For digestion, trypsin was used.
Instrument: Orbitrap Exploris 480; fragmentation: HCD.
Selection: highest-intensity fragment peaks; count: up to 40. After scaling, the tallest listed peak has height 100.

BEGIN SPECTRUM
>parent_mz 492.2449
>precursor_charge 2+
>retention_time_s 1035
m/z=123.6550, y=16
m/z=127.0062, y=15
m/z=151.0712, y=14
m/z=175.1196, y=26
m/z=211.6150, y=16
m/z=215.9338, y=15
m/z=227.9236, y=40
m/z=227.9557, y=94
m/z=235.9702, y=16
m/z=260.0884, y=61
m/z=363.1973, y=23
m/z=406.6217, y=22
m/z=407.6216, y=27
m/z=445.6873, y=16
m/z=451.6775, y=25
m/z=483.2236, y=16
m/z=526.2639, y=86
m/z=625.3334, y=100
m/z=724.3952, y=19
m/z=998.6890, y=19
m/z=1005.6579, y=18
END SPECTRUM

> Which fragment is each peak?
y1 +R (175.1196), y3 +TS (363.1973), y4 +Y (526.2639), y5 +V (625.3334), y6 +V (724.3952), b3 +SGD (260.0884)

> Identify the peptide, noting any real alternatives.
SGDVVYTSR (very high, 99%)

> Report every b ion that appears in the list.
b3.